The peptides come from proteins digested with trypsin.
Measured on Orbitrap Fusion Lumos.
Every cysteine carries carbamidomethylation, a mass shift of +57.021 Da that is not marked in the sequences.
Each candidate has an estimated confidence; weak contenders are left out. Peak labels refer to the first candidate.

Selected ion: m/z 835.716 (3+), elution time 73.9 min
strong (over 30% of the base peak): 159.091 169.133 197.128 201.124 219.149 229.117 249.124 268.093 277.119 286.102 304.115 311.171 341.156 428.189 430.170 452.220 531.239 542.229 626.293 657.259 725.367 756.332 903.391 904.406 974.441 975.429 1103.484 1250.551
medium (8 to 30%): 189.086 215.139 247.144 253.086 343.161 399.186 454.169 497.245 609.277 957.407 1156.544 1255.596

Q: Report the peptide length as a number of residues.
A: Length: 22 residues.

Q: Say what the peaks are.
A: 341.156 -> y3 +HGQ, 428.189 -> y4 +S, 542.229 -> y5 +N, 657.259 -> y6 +D, 756.332 -> y7 +V, 903.391 -> y8 +F, 974.441 -> y9 +A, 1103.484 -> y10 +E, 1250.551 -> y11 +F, 304.115 -> b3 +DST, 1156.544 -> b10, 1255.596 -> b11 +V, 957.407 -> y9-NH3, 286.102 -> b3-H2O, 189.086 -> internal-ST, 201.124 -> internal-TV, 219.149 -> internal-VF-CO, 229.117 -> internal-EV, 247.144 -> internal-VF, 249.124 -> internal-FE-CO, 277.119 -> internal-FE, 311.171 -> internal-VNP, 343.161 -> internal-NEV, 430.170 -> internal-WNE, 454.169 -> internal-DNSH, 159.091 -> imm W

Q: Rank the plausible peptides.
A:
1. DSTVNPIWNEVFEAFVDNSHGQ, 0.99

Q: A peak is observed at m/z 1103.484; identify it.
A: The signal at m/z 1103.484 corresponds to y10, namely the last 10 residues (EAFVDNSHGQ), charge 1+.

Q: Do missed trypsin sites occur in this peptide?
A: It has none.

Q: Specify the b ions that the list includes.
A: b3, b10 and b11.